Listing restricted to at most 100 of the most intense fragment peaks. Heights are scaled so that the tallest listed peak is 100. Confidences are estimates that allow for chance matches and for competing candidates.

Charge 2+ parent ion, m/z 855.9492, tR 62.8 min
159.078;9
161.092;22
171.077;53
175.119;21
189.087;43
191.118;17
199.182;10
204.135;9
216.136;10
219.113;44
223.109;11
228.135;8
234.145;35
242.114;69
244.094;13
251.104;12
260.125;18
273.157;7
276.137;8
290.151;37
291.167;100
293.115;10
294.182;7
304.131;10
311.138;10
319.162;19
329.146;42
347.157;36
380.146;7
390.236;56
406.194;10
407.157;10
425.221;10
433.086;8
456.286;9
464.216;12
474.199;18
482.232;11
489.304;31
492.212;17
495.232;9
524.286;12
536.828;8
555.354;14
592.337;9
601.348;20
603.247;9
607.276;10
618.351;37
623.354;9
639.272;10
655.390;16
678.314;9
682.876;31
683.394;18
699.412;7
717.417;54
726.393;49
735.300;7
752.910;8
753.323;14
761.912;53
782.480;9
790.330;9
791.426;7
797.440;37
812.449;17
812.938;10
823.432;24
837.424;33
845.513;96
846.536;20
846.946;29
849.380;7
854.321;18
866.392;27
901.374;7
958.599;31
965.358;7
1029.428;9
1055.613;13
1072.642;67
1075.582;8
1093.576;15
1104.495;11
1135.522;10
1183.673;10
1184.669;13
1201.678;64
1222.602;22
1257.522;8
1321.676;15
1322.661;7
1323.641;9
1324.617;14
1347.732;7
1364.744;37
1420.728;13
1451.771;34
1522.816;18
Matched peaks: y2 +SK = 234.145 | y3 +G = 291.167 | y4 +V = 390.236 | y5 +V = 489.304 | y6 +E = 618.351 | y7 +V = 717.417 | y8 +K = 845.513 | y9 +I = 958.599 | y10 +N = 1072.642 | y10++ = 536.828 | y11 +E = 1201.678 | y11++ = 601.348 | y12 +Y = 1364.744 | y12++ = 682.876 | y13 +S = 1451.771 | y13++ = 726.393 | y14 +A = 1522.816 | y14++ = 761.912 | b2 +ST = 189.087 | b3 +A = 260.125 | b4 +S = 347.157 | b6 +YE = 639.272 | b8 +NI = 866.392 | b11 +KVE = 1222.602 | b12 +V = 1321.676 | b13 +V = 1420.728 | y2-H2O = 216.136 | y3-H2O = 273.157 | y7-H2O = 699.412 | y10-NH3 = 1055.613 | y11-H2O = 1183.673 | y11-NH3 = 1184.669 | y11-H2O++ = 592.337 | y12-NH3 = 1347.732 | y14-H2O++ = 752.910 | b2-H2O = 171.077 | b3-H2O = 242.114 | b4-H2O = 329.146 | b5-H2O = 492.212 | b7-H2O = 735.300 | a2 = 161.092 | a4 = 319.162 | p-H2O++ = 846.946 | int AS = 159.078 | int SY-CO = 223.109 | int NI = 228.135 | int EN = 244.094 | int SY = 251.104 | int YE = 293.115 | int SYE = 380.146 | int YEN = 407.157 | int KVEV = 456.286
Candidate: STASYENIKVEVVGSK
Chance of being right: 99%
Modified residues: none
Elemental formula: C74H123N19O27
Calculated mass: 1709.8836 Da
Precursor mass error: +0.2 ppm
Matched intensity: 69%
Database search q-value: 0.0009
Stretches of unproven order: S1-T2, S15-K16

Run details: The sample under study is from Bombyx mori. Conditions of this sample: material: whole animal; time: pupa, day 3 post-pupation; stage: pupa. Digested with trypsin. Acquisition: HCD on Orbitrap Exploris 480.